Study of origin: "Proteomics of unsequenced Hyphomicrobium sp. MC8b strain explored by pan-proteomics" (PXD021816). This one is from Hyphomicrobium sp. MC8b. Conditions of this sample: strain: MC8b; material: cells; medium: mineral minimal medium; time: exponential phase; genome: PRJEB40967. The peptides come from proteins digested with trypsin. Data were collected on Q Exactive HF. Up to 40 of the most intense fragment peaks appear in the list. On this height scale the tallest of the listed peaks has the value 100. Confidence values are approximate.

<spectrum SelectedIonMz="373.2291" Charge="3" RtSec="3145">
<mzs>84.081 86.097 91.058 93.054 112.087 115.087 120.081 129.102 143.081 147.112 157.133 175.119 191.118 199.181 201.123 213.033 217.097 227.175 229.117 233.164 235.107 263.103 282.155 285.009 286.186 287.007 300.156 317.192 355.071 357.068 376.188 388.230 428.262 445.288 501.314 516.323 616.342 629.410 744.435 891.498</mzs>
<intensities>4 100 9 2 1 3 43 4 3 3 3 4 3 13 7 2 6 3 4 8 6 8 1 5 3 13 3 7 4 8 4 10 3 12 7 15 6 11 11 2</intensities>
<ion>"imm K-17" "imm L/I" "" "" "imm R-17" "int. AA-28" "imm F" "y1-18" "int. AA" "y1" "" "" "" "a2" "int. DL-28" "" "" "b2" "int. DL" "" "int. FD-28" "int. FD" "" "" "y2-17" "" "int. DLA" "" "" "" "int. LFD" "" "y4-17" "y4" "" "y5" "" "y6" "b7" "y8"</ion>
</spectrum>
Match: ILFDLAAARK
Confidence: secure, 99%
Modified residues: none
Calculated monoisotopic mass: 1116.6655 Da
Precursor error: -0.1 ppm
Matched intensity: 73%
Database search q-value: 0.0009
Measured neutral mass: 1116.665 Da